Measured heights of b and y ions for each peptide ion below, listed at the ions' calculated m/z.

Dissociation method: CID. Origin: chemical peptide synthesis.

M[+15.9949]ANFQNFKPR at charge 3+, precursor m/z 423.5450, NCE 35
(136.589 0.01) (y2++)
(175.119 0.01) (y1)
(200.637 0.01) (y3++)
(219.080 0.09) (b2)
(272.172 0.07) (y2)
(274.171 0.05) (y4++)
(331.193 0.19) (y5++)
(333.123 0.03) (b3)
(400.267 0.03) (y3)
(468.756 0.32) (y7++)
(480.191 0.01) (b4)
(499.232 0.02) (b8++)
(525.778 1.00) (y8++)
(547.335 0.02) (y4)
(561.296 0.19) (y9++)
(608.250 0.01) (b5)
(661.378 0.03) (y5)
(722.293 0.01) (b6)
(789.437 0.01) (y6)
(869.361 0.01) (b7)
(936.505 0.01) (y7)
(997.456 0.01) (b8)

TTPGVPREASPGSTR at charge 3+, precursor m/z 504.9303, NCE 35
(175.119 0.39) (y1)
(182.103 0.01) (y3++)
(203.103 0.04) (b2)
(210.614 0.01) (y4++)
(259.140 0.03) (y5++)
(276.167 0.03) (y2)
(300.155 0.03) (b3)
(338.175 0.04) (y7++)
(355.203 0.03) (b7++)
(357.177 0.38) (b4)
(363.199 0.02) (y3)
(420.220 0.07) (y4)
(456.245 0.09) (b5)
(480.746 0.14) (y9++)
(498.759 1.00) (b10++)
(517.273 0.05) (y5)
(529.273 0.06) (y10++)
(547.285 0.23) (b11++)
(553.298 0.05) (b6)
(575.796 0.07) (b12++)
(578.807 0.11) (y11++)
(604.305 0.03) (y6)
(607.318 0.07) (y12++)
(675.342 0.07) (y7)
(706.368 0.15) (y14++)
(709.399 0.07) (b7)
(804.385 0.02) (y8)
(838.442 0.01) (b8)
(909.479 0.01) (b9)
(960.486 0.01) (y9)
(1093.564 0.03) (b11)
(1237.617 0.01) (b13)

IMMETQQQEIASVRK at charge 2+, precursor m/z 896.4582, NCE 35
(303.214 0.13) (y2)
(376.172 0.05) (b3)
(402.282 0.07) (y3)
(465.772 0.01) (y8++)
(489.314 0.41) (y4)
(505.215 0.06) (b4)
(529.801 0.01) (y9++)
(560.352 0.62) (y5)
(593.831 0.05) (y10++)
(606.263 0.06) (b5)
(644.354 0.23) (y11++)
(673.436 0.41) (y6)
(708.876 0.20) (y12++)
(734.321 0.09) (b6)
(774.396 1.00) (y13++)
(802.478 0.44) (y7)
(823.405 0.11) (b14++)
(839.916 0.23) (y14++)
(862.380 0.11) (b7)
(930.537 0.52) (y8)
(990.438 0.07) (b8)
(1058.595 0.50) (y9)
(1119.481 0.17) (b9)
(1186.654 0.36) (y10)
(1232.565 0.15) (b10)
(1287.702 0.44) (y11)
(1303.602 0.13) (b11)
(1390.634 0.02) (b12)
(1416.744 0.15) (y12)
(1489.703 0.02) (b13)
(1547.785 0.12) (y13)
(1645.804 0.03) (b14)
(1678.825 0.01) (y14)

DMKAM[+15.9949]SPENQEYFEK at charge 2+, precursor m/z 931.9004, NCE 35
(276.155 0.01) (y2)
(375.170 0.03) (b3)
(389.167 0.01) (b7++)
(423.224 0.10) (y3)
(446.207 0.08) (b4)
(479.219 0.01) (y7++)
(574.739 0.02) (b10++)
(586.287 0.16) (y4)
(592.267 0.01) (y9++)
(593.242 0.09) (b5)
(639.260 0.02) (b11++)
(680.274 0.13) (b6)
(709.301 0.01) (y11++)
(715.330 0.08) (y5)
(720.792 0.01) (b12++)
(777.327 0.05) (b7)
(794.326 0.02) (b13++)
(808.867 0.39) (y13++)
(843.388 0.08) (y6)
(858.848 0.02) (b14++)
(874.387 1.00) (y14++)
(906.370 0.06) (b8)
(957.431 0.14) (y7)
(1020.412 0.03) (b9)
(1086.474 0.02) (y8)
(1148.471 0.03) (b10)
(1183.527 0.42) (y9)
(1270.559 0.32) (y10)
(1277.514 0.09) (b11)
(1417.594 0.16) (y11)
(1440.577 0.07) (b12)
(1488.631 0.23) (y12)
(1587.645 0.05) (b13)
(1616.726 0.01) (y13)
(1716.688 0.04) (b14)

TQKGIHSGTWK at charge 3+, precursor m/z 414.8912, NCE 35
(147.113 0.05) (y1)
(167.100 0.01) (y2++)
(208.119 0.01) (b4++)
(230.114 0.23) (b2)
(246.134 0.01) (y4++)
(289.650 0.04) (y5++)
(333.190 0.23) (b6++)
(333.192 0.23) (y2)
(358.180 0.19) (y6++)
(358.208 0.19) (b3)
(376.706 0.18) (b7++)
(414.722 0.01) (y7++)
(415.230 0.01) (b4)
(434.240 0.06) (y3)
(443.233 0.24) (y8++)
(455.741 0.02) (b9++)
(491.261 0.13) (y4)
(507.280 1.00) (y9++)
(528.314 0.08) (b5)
(548.780 0.10) (b10++)
(571.309 0.11) (y10++)
(578.293 0.43) (y5)
(665.373 0.02) (b6)
(715.352 0.02) (y6)
(752.405 0.01) (b7)
(809.426 0.01) (b8)
(885.458 0.03) (y8)
(910.474 0.01) (b9)

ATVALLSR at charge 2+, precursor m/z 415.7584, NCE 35
(173.092 0.25) (b2)
(175.119 0.11) (y1)
(262.151 0.54) (y2)
(272.160 0.12) (b3)
(280.182 0.01) (y5++)
(329.716 0.54) (y6++)
(343.198 0.41) (b4)
(375.235 0.85) (y3)
(380.240 0.07) (y7++)
(456.282 0.47) (b5)
(488.319 0.72) (y4)
(559.356 1.00) (y5)
(569.366 0.33) (b6)
(656.398 0.10) (b7)
(658.425 0.86) (y6)
(759.472 0.01) (y7)

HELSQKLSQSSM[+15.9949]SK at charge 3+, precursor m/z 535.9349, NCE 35
(191.094 0.01) (y3++)
(234.116 0.03) (b4++)
(234.145 0.03) (y2)
(267.109 0.31) (b2)
(278.126 0.01) (y5++)
(298.145 0.01) (b5++)
(342.155 0.01) (y6++)
(362.193 0.15) (b6++)
(380.193 0.08) (b3)
(381.180 0.03) (y3)
(385.671 0.02) (y7++)
(418.735 0.37) (b7++)
(442.213 0.05) (y8++)
(462.251 0.09) (b8++)
(467.225 0.05) (b4)
(468.212 0.08) (y4)
(506.261 0.06) (y9++)
(526.280 0.08) (b9++)
(555.244 0.21) (y5)
(569.796 0.02) (b10++)
(570.290 0.07) (y10++)
(595.283 0.19) (b5)
(613.312 0.17) (b11++)
(613.806 0.17) (y11++)
(670.348 1.00) (y12++)
(683.303 0.14) (y6)
(686.830 0.02) (b12++)
(723.378 0.21) (b6)
(730.346 0.05) (b13++)
(734.869 0.68) (y13++)
(770.335 0.58) (y7)
(836.462 0.01) (b7)
(883.419 0.21) (y8)
(923.495 0.01) (b8)
(1011.514 0.02) (y9)
(1051.553 0.01) (b9)
(1138.585 0.01) (b10)
(1139.573 0.01) (y10)
(1225.617 0.01) (b11)
(1226.604 0.01) (y11)